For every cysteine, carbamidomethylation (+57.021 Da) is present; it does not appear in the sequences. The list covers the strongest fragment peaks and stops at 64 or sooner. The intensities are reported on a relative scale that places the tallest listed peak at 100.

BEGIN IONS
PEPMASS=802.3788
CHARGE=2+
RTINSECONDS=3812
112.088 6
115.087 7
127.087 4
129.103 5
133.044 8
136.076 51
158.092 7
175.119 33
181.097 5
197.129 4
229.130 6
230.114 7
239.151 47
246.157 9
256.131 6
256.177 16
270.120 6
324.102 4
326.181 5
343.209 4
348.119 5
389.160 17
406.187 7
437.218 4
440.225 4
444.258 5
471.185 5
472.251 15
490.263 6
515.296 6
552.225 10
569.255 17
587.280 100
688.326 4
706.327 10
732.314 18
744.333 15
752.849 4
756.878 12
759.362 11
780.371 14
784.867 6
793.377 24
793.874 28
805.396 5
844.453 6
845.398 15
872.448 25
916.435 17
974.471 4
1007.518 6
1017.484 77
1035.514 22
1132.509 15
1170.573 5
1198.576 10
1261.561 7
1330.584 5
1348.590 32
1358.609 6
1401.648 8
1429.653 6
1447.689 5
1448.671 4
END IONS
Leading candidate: VRSEDTALYYCAR [99%]
PTMs: only the fixed ones
Formula: C68H106N20O23S
Precursor mass error: -1.9 ppm
Matched intensity: 86%
Bond coverage: 12 of 12
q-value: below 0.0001
Measured neutral mass: 1602.743 Da
Peak assignments: 175.119 y(1), 246.157 y(2), 406.187 y(3), 569.255 y(4), 732.314 y(5), 845.398 y(6), 916.435 y(7), 1017.484 y(8), 1132.509 y(9), 1261.561 y(10), 1348.590 y(11), 752.849 y(12)++, 256.177 b(2), 343.209 b(3), 472.251 b(4), 587.280 b(5), 688.326 b(6), 759.362 b(7), 872.448 b(8), 1035.514 b(9), 1198.576 b(10), 1358.609 b(11), 1429.653 b(12), 158.092 y(1)-NH3, 229.130 y(2)-NH3, 389.160 y(3)-NH3, 552.225 y(4)-NH3, 1330.584 y(11)-H2O, 744.333 y(12)-NH3++, 239.151 b(2)-NH3, 326.181 b(3)-NH3, 706.327 b(12)-H2O++, 444.258 a(4), 844.453 a(8), 1007.518 a(9), 1170.573 a(10), 1401.648 a(12), 793.377 precursor-H2O++, 793.874 precursor-NH3++, 324.102 internal YC, 112.088 immonium R-NH3, 133.044 immonium C(cam), 136.076 immonium Y

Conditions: enzyme=trypsin. For these measurements the instrument was Q Exactive HF and fragmentation was done by HCD.